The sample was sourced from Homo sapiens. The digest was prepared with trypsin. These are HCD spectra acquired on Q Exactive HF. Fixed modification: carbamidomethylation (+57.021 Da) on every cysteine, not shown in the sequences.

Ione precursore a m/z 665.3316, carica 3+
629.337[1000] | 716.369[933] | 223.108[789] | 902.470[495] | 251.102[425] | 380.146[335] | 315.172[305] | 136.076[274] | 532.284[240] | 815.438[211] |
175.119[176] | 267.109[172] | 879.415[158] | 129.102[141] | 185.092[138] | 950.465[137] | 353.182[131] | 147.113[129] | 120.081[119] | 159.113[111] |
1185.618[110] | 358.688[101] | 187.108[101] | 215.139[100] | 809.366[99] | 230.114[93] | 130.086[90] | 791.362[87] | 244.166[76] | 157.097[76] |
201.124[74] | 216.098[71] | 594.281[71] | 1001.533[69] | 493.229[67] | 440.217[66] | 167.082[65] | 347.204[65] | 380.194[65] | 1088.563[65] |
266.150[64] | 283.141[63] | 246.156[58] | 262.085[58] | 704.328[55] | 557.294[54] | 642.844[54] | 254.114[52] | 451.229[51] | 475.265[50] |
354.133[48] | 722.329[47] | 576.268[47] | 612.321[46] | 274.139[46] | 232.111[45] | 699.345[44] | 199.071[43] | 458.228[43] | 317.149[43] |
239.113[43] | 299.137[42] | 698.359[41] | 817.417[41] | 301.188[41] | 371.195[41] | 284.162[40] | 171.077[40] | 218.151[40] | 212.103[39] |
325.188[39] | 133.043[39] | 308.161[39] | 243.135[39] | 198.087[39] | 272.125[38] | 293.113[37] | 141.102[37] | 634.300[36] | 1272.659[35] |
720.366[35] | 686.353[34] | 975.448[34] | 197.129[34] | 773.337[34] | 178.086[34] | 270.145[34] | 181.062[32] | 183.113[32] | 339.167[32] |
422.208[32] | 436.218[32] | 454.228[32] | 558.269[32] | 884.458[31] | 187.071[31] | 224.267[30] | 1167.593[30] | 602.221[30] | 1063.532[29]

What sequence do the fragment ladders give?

Neutral mass 1992.973 Da (precursor m/z 665.3316, 3+).

Take water plus a proton (19.018) as the start and read the y series from the C-terminus:
y1 175.119: +156.101 = R
y2 246.156: +71.037 = A
y3 347.204: +101.048 = T
y4 475.265: +128.061 = Q
y5 532.284: +57.019 = G
y6 629.337: +97.053 = P
y7 716.369: +87.032 = S
y8 815.438: +99.069 = V
y9 902.470: +87.032 = S
y10 1001.533: +99.063 = V
y11 1088.563: +87.030 = S
y13 1272.659: +184.096 = maybe P + S; order not shown
The last y ion falls 721.32 short of MH+, which corresponds to an unread stretch

b series read N-terminus first; origin at a proton (1.007):
b2 251.102: +250.095 = maybe S + Y; order not shown
b3 380.146: +129.044 = E
b4 493.229: +113.083 = L/I
b5 594.281: +101.052 = T
b6 722.329: +128.048 = Q

Reading, N- to C-terminus: (250.095 Da)ELTQ(184.096 Da)SVSVSPGQTAR (unresolved stretches are given as masses). L is written for L/I.

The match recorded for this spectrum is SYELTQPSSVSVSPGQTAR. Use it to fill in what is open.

250.095: SY, 250.095 by calculation
184.096: PS, 184.085 by calculation
Calculated mass 1992.975 Da; observed 1992.973 Da.

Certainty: 0.90
Runners-up: SYELTQSPSVSVSPGQTAR (confidence 0.05)
Identified fragments (top candidate): 175.119 y1 | 246.156 y2 | 347.204 y3 | 475.265 y4 | 532.284 y5 | 629.337 y6 | 315.172 y6++ | 716.369 y7 | 358.688 y7++ | 815.438 y8 | 902.470 y9 | 1001.533 y10 | 1088.563 y11 | 1272.659 y13 | 251.102 b2 | 380.146 b3 | 493.229 b4 | 594.281 b5 | 722.329 b6 | 698.359 y7-H2O | 699.345 y7-NH3 | 884.458 y9-H2O | 576.268 b5-H2O | 704.328 b6-H2O | 975.448 b9-H2O | 223.108 a2 | 157.097 int PS-CO | 159.113 int SV-CO | 167.082 int PS-H2O | 185.092 int PS | 187.108 int SV | 197.129 int LT-H2O | 212.103 int TQ-H2O | 215.139 int LT | 230.114 int TQ | 243.135 int EL | 254.114 int PSS-H2O | 266.150 int VSP-H2O | 272.125 int PSS | 274.139 int SSV | 283.141 int PGQ | 284.162 int VSP | 293.113 int YE | 371.195 int PSSV | 458.228 int PSSVS | 557.294 int PSSVSV | 136.076 immonium Y